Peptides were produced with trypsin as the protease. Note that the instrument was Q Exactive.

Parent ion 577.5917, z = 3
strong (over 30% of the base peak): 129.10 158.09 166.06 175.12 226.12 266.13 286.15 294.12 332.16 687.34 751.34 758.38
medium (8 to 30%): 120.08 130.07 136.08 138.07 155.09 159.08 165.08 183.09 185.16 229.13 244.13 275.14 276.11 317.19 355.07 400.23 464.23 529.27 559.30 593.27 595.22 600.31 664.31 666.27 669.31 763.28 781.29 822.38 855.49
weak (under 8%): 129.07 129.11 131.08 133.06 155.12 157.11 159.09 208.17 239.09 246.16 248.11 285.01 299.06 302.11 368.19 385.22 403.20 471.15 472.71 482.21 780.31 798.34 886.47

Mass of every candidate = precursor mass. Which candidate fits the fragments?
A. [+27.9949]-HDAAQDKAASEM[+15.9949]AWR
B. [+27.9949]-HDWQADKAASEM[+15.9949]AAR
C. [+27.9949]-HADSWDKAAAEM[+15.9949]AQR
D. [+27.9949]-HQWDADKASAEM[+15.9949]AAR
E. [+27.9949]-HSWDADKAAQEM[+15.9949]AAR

D, peptide [+27.9949]-HQWDADKASAEM[+15.9949]AAR. Totals of matched b and y ions: 3 for A, 11 for B, 2 for C, 13 for D and 6 for E.

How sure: 90%
Ion assignments:
m/z 138.07: a1
m/z 157.11: y1-H2O
m/z 158.09: y1-NH3
m/z 159.09: imm W
m/z 166.06: b1
m/z 175.12: y1
m/z 229.13: y2-NH3
m/z 246.16: y2
m/z 266.13: a2
m/z 276.11: b2-H2O
m/z 294.12: b2
m/z 317.19: y3
m/z 400.23: y4-CH4SO
m/z 464.23: y4
m/z 482.21: b8-NH3²⁺
m/z 529.27: y5-CH4SO
m/z 593.27: y5
m/z 595.22: b4
m/z 600.31: y6-CH4SO
m/z 664.31: y6
m/z 666.27: b5
m/z 687.34: y7-CH4SO
m/z 751.34: y7
m/z 758.38: y8-CH4SO
m/z 763.28: b6-H2O
m/z 781.29: b6
m/z 822.38: y8
m/z 886.47: y9-CH4SO